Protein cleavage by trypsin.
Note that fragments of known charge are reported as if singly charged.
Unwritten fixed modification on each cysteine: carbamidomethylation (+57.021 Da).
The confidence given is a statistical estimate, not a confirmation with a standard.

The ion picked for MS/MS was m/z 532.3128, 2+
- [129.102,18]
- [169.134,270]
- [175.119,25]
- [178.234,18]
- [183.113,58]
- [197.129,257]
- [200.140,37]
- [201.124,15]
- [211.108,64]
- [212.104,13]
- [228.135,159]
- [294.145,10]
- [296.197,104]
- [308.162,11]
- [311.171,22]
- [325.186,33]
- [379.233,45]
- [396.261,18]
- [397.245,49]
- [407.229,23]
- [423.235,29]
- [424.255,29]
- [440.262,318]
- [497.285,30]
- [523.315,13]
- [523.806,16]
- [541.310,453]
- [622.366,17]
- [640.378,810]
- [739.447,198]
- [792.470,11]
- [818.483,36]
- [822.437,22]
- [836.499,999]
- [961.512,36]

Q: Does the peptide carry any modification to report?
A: No, there is none to report.

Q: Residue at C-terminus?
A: R, that is, arginine.

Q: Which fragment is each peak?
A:
| m/z | ion |
|---|---|
| 175.119 | y1 +R |
| 440.262 | y4 +PPA |
| 541.310 | y5 +T |
| 640.378 | y6 +V |
| 739.447 | y7 +V |
| 836.499 | y8 +P |
| 228.135 | b2 +LN |
| 325.186 | b3 +P |
| 424.255 | b4 +V |
| 818.483 | b8 |
| 423.235 | y4-17 |
| 622.366 | y6-18 |
| 211.108 | b2-17 |
| 308.162 | b3-17 |
| 407.229 | b4-17 |
| 200.140 | a2 |
| 396.261 | a4 |
| 523.806 | parent-17^2+ |
| 169.134 | int. PV-28 |
| 183.113 | int. VT-18 |
| 197.129 | int. PV |
| 201.124 | int. VT |
| 212.104 | int. NP |
| 296.197 | int. PVV |
| 311.171 | int. NPV |
| 397.245 | int. PVVT |

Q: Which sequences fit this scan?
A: LNPVVTPPAR [probable]

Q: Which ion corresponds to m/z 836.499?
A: m/z 836.499 represents y8, namely the last 8 residues (PVVTPPAR), charge 1+.

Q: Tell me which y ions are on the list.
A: y1, y4, y5, y6, y7 and y8.

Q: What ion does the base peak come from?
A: m/z 836.499 is due to y8, that is, the last 8 residues (PVVTPPAR), charge 1+.